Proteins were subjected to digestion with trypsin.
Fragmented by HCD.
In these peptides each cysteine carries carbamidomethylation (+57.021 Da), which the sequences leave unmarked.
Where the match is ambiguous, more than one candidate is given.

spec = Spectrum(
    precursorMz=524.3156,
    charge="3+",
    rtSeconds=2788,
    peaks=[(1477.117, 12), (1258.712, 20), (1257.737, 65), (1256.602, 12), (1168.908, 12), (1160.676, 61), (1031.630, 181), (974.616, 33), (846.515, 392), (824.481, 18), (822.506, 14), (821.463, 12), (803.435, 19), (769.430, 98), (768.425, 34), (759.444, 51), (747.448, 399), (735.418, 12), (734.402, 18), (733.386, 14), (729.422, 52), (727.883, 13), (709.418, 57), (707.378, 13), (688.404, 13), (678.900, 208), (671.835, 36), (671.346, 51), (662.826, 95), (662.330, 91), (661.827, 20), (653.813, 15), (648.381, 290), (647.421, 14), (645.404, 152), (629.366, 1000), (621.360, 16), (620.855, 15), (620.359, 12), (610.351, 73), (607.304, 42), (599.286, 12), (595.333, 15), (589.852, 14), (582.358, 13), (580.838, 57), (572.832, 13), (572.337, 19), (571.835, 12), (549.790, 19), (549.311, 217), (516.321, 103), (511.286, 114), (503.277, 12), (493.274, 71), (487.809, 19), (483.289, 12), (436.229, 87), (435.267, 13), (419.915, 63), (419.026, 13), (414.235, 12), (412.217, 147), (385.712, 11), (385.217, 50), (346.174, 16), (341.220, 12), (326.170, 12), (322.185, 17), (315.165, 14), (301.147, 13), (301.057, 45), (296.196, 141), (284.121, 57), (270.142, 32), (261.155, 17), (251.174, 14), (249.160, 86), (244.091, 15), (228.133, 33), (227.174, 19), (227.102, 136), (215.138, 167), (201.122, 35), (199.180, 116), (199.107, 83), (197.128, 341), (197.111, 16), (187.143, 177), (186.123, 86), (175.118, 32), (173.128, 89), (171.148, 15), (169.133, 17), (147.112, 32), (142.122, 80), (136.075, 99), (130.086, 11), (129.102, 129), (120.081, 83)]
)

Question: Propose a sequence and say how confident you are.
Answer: ITVPEGKVVVLNFR - 0.99

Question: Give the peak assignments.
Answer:
y11^2	629.37
y6	747.45
y7	846.52
b2-H2O	197.13
y5	648.38
y4	549.31
y12^2	678.90
y9	1031.63
a2	187.14
b2	215.14
internal PEGK	412.22
b3-H2O	296.20
internal PE	227.10
internal PEGKV	511.29
y9^2	516.32
internal TV-CO	173.13
y3	436.23
internal GK	186.12
imm F	120.08
internal PE-CO	199.11
internal PEGKVV	610.35
y11^3	419.92
y10	1160.68
y10^2	580.84
internal PEG	284.12
y13^2	729.42
internal TV	201.12
y8	974.62
internal LN	228.13
y1	175.12
y8^2	487.81
b8	824.48
y2	322.19
y11-NH3^2+i	621.36
y11-NH3^2	620.86
internal EGK	315.17
y10-H2O^2	571.84
internal VPE	326.17
y11-H2O^2	620.36
internal EGKV	414.24